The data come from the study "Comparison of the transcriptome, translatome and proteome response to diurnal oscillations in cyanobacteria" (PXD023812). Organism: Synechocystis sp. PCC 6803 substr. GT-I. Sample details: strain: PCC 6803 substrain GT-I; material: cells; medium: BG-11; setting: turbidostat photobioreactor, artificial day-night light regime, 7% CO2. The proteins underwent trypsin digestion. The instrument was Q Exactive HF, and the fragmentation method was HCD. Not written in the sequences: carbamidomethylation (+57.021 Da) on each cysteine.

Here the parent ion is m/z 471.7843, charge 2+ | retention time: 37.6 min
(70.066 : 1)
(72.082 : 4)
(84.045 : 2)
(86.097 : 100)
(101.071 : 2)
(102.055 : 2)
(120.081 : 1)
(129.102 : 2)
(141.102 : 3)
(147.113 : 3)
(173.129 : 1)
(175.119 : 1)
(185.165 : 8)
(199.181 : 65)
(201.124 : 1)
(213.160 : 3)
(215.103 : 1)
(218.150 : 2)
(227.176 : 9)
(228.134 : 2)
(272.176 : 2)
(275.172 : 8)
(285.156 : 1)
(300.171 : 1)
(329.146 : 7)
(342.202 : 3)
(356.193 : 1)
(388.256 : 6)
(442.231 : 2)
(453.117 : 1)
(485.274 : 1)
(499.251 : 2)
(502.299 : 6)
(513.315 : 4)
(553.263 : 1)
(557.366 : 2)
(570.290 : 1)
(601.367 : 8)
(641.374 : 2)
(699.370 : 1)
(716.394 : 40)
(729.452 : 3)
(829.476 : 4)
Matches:
1. LIDVNLGAK (prob. 99%)
Molecular formula: C42H75N11O13; Mass error: -0.6 ppm; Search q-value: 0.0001; Source protein: Iron-sulfur cluster assembly SufBD family protein slr0076 (slr0076, Q55792); Organism: Synechocystis sp.; Precursor neutral mass: 941.554 Da
Annotation: 147.113 y1; 218.150 y2; 275.172 y3; 388.256 y4; 502.299 y5; 601.367 y6; 716.394 y7; 829.476 y8; 227.176 b2; 342.202 b3; 129.102 y1-H2O; 201.124 y2-NH3; 485.274 y5-NH3; 699.370 y7-NH3; 199.181 a2; 215.103 internal DV; 228.134 internal NL; 285.156 internal NLG; 329.146 internal DVN; 356.193 internal NLGA; 442.231 internal IDVN; 72.082 Imm-V; 86.097 Imm-L/I